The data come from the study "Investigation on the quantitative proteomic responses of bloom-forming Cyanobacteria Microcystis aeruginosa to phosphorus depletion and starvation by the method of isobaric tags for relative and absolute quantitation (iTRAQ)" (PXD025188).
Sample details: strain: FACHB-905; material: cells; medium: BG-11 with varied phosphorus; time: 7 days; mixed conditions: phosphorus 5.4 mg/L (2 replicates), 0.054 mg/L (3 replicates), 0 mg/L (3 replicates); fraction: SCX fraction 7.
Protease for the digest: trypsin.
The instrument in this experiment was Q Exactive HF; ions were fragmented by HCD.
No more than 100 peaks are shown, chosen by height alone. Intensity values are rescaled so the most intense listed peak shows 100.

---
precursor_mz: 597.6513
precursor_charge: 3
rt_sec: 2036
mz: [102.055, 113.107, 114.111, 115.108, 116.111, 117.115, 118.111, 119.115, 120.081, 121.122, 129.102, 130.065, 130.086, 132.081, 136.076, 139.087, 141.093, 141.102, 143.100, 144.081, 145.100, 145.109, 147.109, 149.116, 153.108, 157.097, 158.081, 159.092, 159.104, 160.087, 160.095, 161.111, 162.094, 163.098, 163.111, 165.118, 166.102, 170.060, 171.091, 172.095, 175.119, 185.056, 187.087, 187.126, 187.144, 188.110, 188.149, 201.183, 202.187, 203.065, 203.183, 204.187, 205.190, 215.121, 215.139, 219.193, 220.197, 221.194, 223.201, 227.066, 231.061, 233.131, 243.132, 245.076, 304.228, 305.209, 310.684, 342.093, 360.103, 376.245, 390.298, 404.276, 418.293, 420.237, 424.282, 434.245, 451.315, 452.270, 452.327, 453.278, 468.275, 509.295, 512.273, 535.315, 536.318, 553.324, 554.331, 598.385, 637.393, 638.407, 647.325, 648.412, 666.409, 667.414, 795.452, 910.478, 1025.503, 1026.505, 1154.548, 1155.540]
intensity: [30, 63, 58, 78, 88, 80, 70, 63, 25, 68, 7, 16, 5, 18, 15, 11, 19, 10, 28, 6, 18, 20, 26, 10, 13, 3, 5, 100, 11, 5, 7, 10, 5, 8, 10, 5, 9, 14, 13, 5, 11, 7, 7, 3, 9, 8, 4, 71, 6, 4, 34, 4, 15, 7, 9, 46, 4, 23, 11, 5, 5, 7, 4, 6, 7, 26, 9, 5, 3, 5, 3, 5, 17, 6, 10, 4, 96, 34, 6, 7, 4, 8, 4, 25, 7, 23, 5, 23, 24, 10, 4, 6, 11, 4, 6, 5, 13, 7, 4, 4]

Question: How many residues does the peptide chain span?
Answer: The peptide is 9 residues long.

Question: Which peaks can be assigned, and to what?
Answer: y1 +K[iTRAQ8plex] 451.315; y2 +W 637.393; b2 +[iTRAQ8plex]-FT 553.324; b3 +L 666.409; b4 +E 795.452; b5 +D 910.478; b6 +D 1025.503; b7 +E 1154.548; y2-NH3²⁺ 310.684; b2-H2O 535.315; a1 424.282; internal EDD-H2O 342.093; internal EDD 360.103; imm(E) 102.055; imm(W) 159.092; tag ion 305.209; tag reporter 113.107; tag reporter 114.111; tag reporter 115.108; tag reporter 116.111; tag reporter 117.115; tag reporter 118.111; tag reporter 119.115; tag reporter 121.122; imm(W)+i 160.095; b2-H2O+i 536.318; b2+i 554.331; b3+i 667.414; b6+i 1026.505

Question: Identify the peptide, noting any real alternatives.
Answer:
- [iTRAQ8plex]-FTLEDDEWK[iTRAQ8plex] - 99%

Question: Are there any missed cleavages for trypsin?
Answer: There are none.

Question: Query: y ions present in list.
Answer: y1 and y2.